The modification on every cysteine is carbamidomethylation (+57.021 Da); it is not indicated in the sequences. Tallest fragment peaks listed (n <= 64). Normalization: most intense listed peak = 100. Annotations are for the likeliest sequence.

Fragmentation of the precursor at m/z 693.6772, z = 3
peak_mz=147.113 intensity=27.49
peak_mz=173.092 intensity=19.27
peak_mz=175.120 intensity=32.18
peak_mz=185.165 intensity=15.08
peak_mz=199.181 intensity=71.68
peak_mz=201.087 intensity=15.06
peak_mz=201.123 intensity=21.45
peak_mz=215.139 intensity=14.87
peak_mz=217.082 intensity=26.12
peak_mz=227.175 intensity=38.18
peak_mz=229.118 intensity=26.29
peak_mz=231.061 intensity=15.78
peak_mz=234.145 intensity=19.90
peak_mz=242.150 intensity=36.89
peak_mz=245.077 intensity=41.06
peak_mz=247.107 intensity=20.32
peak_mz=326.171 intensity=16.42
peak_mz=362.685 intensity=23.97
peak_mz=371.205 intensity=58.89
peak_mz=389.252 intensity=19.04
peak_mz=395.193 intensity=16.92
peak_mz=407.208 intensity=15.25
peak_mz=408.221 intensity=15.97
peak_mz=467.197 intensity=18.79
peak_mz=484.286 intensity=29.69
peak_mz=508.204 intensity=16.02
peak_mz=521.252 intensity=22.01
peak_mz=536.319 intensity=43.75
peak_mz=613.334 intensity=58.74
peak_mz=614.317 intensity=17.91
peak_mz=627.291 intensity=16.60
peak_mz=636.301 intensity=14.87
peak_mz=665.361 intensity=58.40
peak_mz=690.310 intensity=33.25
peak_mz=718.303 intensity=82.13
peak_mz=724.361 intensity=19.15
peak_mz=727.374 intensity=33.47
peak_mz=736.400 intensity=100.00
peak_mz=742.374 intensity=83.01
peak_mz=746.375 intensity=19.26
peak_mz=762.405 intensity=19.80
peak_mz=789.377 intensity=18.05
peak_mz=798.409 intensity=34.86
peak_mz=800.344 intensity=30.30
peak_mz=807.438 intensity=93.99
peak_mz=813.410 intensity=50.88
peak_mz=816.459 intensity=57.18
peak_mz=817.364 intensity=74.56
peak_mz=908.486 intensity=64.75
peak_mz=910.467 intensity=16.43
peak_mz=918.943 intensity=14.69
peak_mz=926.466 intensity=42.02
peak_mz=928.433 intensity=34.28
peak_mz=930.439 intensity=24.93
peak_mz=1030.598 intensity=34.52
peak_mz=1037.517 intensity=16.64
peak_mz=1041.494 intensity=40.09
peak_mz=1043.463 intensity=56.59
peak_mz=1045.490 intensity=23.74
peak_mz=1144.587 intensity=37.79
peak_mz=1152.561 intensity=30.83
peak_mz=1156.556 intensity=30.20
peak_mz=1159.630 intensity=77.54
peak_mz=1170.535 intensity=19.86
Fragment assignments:
* 175.120 = y1 +R
* 389.252 = y3 +TL
* 536.319 = y4 +F
* 665.361 = y5 +E
* 736.400 = y6 +A
* 807.438 = y7 +A
* 908.486 = y8 +T
* 1037.517 = y9 +E
* 1152.561 = y10 +D
* 918.943 = y16^2
* 242.150 = b2 +LQ
* 727.374 = b6
* 798.409 = b7 +A
* 926.466 = b8 +Q
* 1041.494 = b9 +D
* 521.252 = b9^2
* 1170.535 = b10 +E
* 636.301 = b11^2 +T
* 627.291 = b11-18^2
* 371.205 = int. DRV
First choice: LQDRVDAQDETAAEFTLR selected as M+1 (0.90)
PTMs: none | Molecular formula: C87H140N26O33 | Monoisotopic mass: 2077.0076 Da | Explained intensity: 36% | Cleavages seen: 12 of 17 | Order not fixed by the main ion series: L1-Q2, D3-D6, T16-L17

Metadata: Taxonomy: Homo sapiens. Conditions of this sample: material: lung tissue; clinical group: adjacent non-malignant lung tissue; method: nanoLC-MS/MS, Q Exactive Plus, data-dependent, label-free. enzyme=trypsin. Dissociation method: HCD.